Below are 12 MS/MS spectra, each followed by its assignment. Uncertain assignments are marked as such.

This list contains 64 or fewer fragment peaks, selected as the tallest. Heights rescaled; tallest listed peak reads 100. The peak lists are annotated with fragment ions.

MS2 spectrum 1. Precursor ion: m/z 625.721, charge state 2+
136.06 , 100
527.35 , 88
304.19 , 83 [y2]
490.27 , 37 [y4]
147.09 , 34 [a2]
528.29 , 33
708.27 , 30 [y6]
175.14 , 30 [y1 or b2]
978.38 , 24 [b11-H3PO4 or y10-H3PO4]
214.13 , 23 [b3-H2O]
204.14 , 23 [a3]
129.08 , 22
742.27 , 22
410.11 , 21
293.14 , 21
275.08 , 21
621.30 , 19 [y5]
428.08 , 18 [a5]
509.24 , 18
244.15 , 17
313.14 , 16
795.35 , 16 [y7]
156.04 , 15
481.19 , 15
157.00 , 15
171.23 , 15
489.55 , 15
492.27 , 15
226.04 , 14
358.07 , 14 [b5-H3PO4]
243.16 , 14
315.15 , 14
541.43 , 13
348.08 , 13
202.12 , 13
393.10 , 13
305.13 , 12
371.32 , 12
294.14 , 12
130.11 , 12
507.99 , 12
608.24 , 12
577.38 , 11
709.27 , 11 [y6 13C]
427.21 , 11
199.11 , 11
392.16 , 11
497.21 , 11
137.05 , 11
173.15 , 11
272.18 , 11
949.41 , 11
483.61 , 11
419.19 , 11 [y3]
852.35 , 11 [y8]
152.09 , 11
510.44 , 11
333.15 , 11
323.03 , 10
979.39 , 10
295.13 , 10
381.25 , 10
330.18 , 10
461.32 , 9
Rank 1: SSGS(ph)GSSMADER
Estimated confidence: 75%
Close rivals: S(ph)SGSGSSMADER (prob. 15%); SS(ph)GSGSSMADER (prob. 10%)
These differ only in where the modification sits.

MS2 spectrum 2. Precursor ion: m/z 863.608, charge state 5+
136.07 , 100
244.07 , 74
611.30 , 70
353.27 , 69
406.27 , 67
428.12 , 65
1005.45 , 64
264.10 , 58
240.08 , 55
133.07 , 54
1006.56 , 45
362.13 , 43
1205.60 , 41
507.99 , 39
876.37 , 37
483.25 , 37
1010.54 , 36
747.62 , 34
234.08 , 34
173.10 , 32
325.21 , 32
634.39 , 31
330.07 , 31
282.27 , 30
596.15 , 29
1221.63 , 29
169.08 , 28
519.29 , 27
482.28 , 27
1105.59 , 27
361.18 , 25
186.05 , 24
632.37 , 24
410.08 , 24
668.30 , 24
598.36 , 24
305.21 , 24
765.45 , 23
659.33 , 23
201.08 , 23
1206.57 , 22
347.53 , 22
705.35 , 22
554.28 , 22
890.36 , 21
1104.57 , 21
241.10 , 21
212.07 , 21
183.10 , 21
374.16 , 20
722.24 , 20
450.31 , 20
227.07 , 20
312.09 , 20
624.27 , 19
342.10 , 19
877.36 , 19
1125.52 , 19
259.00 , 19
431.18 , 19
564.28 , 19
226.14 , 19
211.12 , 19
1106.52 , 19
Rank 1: no peptide assigned

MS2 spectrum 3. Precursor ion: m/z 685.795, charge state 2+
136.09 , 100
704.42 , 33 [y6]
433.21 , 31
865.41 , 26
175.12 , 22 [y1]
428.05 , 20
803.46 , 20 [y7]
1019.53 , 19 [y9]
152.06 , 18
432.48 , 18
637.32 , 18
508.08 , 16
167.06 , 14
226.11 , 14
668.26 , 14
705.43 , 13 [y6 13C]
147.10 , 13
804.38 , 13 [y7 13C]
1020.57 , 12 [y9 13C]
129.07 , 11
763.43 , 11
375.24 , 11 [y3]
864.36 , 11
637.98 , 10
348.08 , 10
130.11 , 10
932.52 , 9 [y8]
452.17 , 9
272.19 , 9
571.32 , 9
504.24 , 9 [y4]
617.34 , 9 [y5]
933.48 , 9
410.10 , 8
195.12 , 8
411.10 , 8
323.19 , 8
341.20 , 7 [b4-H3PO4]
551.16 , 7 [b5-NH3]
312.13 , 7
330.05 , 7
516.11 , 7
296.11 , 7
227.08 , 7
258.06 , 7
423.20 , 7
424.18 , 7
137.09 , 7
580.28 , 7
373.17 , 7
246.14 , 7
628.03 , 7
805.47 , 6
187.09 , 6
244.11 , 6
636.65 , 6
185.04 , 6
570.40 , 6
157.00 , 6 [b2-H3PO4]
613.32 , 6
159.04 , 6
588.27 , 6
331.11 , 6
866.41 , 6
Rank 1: SS(ph)PSEVSLEAER
Estimated confidence: 75%
Close rivals: S(ph)SPSEVSLEAER (prob. 25%)
These differ only in where the modification sits.

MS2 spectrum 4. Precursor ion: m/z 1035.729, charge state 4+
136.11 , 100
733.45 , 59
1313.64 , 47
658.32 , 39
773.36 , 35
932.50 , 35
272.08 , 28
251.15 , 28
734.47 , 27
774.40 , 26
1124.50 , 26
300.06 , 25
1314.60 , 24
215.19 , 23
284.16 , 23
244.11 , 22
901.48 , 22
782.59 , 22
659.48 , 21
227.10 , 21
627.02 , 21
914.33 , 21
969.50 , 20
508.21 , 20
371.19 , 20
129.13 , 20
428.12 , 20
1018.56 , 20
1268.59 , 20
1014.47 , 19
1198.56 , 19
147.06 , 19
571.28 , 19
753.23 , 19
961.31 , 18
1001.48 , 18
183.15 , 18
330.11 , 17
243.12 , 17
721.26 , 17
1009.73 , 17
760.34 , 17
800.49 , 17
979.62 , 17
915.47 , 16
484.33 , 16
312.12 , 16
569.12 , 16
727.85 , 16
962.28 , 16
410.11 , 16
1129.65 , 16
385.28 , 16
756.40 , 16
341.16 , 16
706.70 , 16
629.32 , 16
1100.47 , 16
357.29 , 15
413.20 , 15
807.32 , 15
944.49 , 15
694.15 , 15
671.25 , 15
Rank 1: unassigned

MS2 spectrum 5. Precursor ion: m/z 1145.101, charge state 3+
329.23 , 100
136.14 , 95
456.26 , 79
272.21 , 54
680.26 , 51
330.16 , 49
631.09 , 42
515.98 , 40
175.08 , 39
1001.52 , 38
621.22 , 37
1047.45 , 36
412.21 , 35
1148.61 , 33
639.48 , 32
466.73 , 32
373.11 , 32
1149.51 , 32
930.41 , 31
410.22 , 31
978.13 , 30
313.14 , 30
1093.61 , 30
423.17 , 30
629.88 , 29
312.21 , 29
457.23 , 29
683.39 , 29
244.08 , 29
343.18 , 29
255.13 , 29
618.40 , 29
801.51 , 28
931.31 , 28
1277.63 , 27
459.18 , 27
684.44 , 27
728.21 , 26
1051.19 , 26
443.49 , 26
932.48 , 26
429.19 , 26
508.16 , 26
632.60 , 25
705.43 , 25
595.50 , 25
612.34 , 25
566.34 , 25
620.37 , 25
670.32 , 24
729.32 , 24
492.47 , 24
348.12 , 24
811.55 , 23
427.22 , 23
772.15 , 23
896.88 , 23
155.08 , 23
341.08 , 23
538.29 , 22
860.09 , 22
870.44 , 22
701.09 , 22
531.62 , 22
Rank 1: no confident match

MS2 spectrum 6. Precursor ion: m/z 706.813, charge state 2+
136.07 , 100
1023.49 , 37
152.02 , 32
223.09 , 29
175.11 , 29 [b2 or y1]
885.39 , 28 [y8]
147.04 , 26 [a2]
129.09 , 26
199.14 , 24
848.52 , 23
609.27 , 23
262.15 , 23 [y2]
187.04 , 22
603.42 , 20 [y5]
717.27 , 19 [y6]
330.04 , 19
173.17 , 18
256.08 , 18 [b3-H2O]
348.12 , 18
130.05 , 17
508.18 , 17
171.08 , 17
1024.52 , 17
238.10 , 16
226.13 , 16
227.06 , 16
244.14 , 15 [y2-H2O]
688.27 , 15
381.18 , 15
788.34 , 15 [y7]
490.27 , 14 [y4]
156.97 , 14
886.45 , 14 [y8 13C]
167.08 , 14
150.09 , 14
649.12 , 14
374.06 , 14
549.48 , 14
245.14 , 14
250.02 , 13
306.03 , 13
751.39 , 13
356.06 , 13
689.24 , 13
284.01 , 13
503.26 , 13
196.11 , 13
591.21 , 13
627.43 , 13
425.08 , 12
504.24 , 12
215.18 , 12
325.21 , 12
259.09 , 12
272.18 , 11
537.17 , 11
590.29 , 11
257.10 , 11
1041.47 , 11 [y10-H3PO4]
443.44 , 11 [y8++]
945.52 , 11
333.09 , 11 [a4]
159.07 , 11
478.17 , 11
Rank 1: SSVSS(ph)PANLNNSR
Estimated confidence: 55%
Close rivals: SS(ph)VSSPANLNNSR (prob. 20%); SSVS(ph)SPANLNNSR (prob. 15%); S(ph)SVSSPANLNNSR (prob. 10%)
These differ only in where the modification sits.

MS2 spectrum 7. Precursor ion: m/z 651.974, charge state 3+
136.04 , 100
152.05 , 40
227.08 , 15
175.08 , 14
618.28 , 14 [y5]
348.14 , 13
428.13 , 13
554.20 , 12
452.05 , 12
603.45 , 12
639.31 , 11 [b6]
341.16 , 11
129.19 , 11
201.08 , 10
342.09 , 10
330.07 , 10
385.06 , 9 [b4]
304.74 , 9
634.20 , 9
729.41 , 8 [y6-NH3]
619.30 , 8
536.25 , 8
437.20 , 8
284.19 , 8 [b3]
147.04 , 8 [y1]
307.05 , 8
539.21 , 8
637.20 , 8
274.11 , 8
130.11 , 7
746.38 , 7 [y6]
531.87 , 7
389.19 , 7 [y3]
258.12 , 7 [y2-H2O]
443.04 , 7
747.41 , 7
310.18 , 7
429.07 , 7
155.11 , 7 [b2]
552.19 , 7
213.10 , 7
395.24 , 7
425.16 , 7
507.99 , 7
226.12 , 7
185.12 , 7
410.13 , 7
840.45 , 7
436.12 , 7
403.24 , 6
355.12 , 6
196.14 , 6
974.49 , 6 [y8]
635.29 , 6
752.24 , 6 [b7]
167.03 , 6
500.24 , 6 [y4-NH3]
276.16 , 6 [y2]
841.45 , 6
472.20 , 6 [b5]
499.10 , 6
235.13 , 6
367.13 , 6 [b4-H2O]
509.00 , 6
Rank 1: GPETSS(ph)LDLDIQTQLEK
Estimated confidence: 50%
Close rivals: GPETS(ph)SLDLDIQTQLEK (prob. 30%); GPET(ph)SSLDLDIQTQLEK (prob. 15%)
These differ only in where the modification sits.

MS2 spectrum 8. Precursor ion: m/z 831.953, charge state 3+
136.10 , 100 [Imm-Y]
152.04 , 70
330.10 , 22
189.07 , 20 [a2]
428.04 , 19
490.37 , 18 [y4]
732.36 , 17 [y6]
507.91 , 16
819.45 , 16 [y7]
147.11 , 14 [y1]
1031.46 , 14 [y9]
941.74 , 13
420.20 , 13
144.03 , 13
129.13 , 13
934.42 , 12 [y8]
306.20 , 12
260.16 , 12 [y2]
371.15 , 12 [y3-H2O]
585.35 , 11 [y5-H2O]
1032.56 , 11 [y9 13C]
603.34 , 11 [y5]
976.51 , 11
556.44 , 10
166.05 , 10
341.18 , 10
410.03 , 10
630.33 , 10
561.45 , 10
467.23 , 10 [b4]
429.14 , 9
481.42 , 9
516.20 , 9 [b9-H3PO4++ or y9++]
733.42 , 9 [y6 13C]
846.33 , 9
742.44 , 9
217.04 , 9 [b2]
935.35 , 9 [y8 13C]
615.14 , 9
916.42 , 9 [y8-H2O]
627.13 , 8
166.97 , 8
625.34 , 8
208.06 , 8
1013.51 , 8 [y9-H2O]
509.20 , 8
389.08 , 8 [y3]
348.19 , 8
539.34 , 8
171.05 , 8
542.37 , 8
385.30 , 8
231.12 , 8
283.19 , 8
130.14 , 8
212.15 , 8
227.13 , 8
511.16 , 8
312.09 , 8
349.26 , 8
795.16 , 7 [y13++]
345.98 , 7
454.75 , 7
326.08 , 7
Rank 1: DTYSDRS(ph)GS(ph)S(ph)S(ph)PDSEITELK
Estimated confidence: 25%
Close rivals: DTYS(ph)DRSGS(ph)S(ph)S(ph)PDSEITELK (prob. 20%); DTYS(ph)DRS(ph)GS(ph)SS(ph)PDSEITELK (prob. 15%); DTYS(ph)DRS(ph)GSS(ph)S(ph)PDSEITELK (prob. 10%); anything else (prob. 30%)
These differ only in where the modification sits.

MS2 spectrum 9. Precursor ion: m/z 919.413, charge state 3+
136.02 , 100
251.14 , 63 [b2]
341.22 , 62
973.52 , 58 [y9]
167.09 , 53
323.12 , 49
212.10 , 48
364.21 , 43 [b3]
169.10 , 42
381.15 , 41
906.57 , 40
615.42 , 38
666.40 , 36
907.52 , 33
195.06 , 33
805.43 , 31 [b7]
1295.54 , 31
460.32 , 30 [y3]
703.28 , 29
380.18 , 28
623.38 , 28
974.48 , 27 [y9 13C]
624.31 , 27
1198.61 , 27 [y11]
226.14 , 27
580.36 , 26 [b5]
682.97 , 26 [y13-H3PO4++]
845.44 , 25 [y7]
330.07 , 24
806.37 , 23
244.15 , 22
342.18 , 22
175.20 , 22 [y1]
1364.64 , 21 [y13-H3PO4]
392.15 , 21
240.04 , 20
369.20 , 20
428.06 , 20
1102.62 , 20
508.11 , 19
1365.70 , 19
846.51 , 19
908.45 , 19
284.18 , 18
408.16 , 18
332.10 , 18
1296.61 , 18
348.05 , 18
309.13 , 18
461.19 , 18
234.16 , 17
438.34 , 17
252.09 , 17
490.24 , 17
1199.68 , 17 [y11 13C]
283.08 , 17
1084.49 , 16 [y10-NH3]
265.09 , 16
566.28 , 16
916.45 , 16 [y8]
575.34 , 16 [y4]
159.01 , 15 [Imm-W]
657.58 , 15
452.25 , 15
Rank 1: LHLESPQPS(ph)PQPS(ph)PQGAGNVDVWR
Estimated confidence: 95%

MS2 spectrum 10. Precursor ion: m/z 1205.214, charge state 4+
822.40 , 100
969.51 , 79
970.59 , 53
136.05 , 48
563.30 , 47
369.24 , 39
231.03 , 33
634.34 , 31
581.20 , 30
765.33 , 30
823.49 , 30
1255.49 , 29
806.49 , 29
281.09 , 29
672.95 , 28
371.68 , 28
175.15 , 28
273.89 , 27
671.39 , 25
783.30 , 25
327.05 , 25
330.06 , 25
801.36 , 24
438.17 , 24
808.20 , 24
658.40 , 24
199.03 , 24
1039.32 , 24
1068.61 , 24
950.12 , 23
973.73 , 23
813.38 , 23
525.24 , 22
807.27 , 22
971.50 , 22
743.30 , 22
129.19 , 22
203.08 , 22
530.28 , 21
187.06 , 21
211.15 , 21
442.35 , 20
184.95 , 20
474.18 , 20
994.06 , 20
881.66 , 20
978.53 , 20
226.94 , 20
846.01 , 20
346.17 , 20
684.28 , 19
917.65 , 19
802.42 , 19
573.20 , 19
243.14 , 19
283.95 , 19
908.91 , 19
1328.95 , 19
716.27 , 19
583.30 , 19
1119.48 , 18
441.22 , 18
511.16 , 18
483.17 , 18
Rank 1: no reliable match

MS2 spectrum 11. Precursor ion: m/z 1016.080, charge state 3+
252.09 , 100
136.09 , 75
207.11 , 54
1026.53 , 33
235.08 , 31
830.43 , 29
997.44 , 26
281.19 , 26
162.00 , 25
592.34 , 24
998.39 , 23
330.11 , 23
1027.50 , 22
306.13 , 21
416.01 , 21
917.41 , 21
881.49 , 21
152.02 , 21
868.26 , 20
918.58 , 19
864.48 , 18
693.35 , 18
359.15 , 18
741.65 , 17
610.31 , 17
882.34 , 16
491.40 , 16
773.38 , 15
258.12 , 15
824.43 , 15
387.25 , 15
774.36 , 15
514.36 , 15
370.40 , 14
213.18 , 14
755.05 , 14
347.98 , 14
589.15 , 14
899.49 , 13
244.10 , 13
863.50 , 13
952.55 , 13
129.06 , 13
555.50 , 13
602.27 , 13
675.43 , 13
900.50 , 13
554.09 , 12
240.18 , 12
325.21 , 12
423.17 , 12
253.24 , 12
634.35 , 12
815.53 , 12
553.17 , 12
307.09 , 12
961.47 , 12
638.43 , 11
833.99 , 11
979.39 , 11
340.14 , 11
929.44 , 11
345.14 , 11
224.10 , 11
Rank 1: unidentified

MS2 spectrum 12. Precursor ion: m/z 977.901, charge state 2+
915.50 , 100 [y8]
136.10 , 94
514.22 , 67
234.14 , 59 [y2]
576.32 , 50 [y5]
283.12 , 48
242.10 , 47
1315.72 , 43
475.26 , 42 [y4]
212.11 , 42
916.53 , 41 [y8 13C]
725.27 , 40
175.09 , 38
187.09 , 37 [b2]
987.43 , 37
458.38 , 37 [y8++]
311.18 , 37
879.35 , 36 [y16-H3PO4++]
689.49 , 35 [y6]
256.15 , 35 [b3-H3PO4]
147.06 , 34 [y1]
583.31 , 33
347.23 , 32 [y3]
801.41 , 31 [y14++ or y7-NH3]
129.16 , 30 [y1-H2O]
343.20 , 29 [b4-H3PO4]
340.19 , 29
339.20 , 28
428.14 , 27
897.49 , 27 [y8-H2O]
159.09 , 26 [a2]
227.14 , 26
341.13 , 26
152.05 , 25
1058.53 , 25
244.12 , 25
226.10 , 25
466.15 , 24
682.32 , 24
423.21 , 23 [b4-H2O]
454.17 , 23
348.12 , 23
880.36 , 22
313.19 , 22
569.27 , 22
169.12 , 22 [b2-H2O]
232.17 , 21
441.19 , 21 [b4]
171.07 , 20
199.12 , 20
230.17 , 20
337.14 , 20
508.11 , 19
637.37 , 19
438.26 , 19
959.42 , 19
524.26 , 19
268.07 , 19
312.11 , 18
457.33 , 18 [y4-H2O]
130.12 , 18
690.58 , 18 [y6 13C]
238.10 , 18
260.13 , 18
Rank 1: VSS(ph)SSSES(ph)EPELTQLSK
Estimated confidence: 20%
Close rivals: VSSS(ph)SSES(ph)EPELTQLSK (prob. 10%); VSS(ph)SSS(ph)ESEPELTQLSK (prob. 10%); VSS(ph)SS(ph)SESEPELTQLSK (prob. 10%); anything else (prob. 50%)
These differ only in where the modification sits.

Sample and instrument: The origin of the sample is Mus musculus. Spectra from Orbitrap Fusion Lumos. The fragment scans are low resolution (about ±0.5 m/z).